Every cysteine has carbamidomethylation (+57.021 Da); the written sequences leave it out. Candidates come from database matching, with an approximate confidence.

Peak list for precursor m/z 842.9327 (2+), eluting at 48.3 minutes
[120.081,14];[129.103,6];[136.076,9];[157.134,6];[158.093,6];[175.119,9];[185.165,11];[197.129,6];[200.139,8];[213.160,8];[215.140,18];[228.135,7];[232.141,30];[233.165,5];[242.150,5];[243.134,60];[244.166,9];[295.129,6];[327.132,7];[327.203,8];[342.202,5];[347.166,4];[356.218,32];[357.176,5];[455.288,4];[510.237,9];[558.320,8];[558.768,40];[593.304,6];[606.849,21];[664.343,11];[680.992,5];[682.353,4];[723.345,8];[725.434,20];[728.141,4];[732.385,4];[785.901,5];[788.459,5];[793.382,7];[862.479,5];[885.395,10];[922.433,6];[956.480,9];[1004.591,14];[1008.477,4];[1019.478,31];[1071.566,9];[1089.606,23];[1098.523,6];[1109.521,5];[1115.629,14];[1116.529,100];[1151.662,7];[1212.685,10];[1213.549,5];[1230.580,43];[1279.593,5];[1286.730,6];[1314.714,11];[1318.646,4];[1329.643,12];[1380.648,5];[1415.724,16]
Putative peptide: unknown
Precursor neutral mass: 1683.851 Da

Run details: The protein sample was treated with trypsin for digestion. Instrument: Q Exactive HF (fragmentation by HCD).